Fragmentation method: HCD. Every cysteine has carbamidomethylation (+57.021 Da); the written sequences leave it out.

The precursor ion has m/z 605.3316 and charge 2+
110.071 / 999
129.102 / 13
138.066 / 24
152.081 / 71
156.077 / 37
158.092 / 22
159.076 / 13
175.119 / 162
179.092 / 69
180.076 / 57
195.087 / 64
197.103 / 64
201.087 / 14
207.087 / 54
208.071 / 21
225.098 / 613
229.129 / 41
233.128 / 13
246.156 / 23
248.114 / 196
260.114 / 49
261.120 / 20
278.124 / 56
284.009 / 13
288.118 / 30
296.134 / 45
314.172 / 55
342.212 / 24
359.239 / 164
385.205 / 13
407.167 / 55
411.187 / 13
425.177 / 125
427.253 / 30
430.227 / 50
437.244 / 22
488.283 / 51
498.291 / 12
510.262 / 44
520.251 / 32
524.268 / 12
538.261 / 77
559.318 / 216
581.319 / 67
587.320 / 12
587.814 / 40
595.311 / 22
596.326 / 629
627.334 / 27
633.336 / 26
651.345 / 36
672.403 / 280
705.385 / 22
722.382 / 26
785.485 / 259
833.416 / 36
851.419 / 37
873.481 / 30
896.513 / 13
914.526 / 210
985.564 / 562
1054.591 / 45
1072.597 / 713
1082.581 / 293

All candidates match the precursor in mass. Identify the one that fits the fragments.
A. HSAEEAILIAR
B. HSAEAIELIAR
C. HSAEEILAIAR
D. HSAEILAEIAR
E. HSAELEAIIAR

D (HSAEILAEIAR).

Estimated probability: 99%
Matched peaks: imm(H) 110.071, y1-NH3+ 158.092, int. SA 159.076, y1+ 175.119, a2+ 197.103, int. AE 201.087, b2-H2O+ 207.087, b2+ 225.098, y2-NH3+ 229.129, y2+ 246.156, b3-H2O+ 278.124, int. SAE 288.118, b3+ 296.134, int. AEI 314.172, y3-NH3+ 342.212, y3+ 359.239, int. AEIA 385.205, b4-H2O+ 407.167, b4+ 425.177, int. AEIL 427.253, y4+ 488.283, a5+ 510.262, b5-H2O+ 520.251, b5+ 538.261, y5+ 559.318, p-H2O++ 596.326, b6-H2O+ 633.336, b6+ 651.345, y6+ 672.403, b7+ 722.382, y7+ 785.485, b8-H2O+ 833.416, b8+ 851.419, y8-H2O+ 896.513, y8+ 914.526, y9+ 985.564, y10-H2O+ 1054.591, y10+ 1072.597